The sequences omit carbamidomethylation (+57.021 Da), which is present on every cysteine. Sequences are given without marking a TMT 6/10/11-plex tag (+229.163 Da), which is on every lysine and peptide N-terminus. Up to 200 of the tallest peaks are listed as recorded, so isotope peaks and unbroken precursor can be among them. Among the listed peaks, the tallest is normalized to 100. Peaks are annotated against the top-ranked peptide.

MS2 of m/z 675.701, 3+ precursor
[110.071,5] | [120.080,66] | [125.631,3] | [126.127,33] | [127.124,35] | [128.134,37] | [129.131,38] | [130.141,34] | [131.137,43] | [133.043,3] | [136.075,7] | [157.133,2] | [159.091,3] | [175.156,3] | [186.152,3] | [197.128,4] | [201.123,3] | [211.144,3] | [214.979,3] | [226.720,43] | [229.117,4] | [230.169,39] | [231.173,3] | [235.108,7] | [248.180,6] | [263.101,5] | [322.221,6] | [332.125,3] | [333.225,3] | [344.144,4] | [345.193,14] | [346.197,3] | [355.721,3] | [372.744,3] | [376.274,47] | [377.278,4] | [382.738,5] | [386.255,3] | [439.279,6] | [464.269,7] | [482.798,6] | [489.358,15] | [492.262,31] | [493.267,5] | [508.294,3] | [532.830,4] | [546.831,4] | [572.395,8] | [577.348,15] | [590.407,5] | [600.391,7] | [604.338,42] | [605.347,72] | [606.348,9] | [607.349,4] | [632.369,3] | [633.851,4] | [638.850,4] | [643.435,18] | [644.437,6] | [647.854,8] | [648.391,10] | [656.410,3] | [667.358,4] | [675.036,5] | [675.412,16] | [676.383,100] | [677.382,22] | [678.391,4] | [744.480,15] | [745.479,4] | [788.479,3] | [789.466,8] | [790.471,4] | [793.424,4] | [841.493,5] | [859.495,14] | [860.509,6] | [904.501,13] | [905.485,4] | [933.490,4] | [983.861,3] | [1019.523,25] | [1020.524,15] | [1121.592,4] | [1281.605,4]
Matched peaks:
- y1, 376.274
- y2, 489.358
- y3, 572.395
- y4, 643.435
- y4^2, 322.221
- y5, 744.480
- y5^2, 372.744
- y6, 859.495
- y8, 1121.592
- b1, 345.193
- b2, 492.262
- b3, 605.347
- b5, 789.466
- b6, 904.501
- b7, 1019.523
- b9, 1281.605
- y6-18, 841.493
- a2, 464.269
- a3, 577.348
- internal-T(-18.01)I, 197.128
- internal-ID-28, 201.123
- internal-ID, 229.117
- internal-DF-28, 235.108
- internal-DF, 263.101
- internal-IDD, 344.144
- imm. F, 120.080
- intact tag, 230.169
- reporter ion, 126.127
- reporter ion, 127.124
- reporter ion, 128.134
- reporter ion, 129.131
- reporter ion, 130.141
- reporter ion, 131.137
- intact tag iso1, 231.173
- b1 iso1, 346.197
- y1 iso1, 377.278
- b2 iso1, 493.267
- b3 iso1, 606.348
- b3 iso2, 607.349
- y4 iso1, 644.437
- y5 iso1, 745.479
- b5 iso1, 790.471
- y6 iso1, 860.509
- b7 iso1, 1020.524
Hits:
1) DFLAIDDFDTAT(-18.01)IK | more likely than not, 70%
2) DFLAIDDFDT(-18.01)ATIK | less likely, 15%
The fragments leave the site open.
Measured neutral mass: 2024.081 Da

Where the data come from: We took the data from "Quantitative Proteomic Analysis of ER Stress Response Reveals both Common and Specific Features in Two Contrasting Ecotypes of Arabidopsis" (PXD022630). Sample: Arabidopsis thaliana. Sample details: material: whole seedlings. The protein sample was treated with trypsin for digestion. Precursors were fragmented using HCD; instrument: Q Exactive.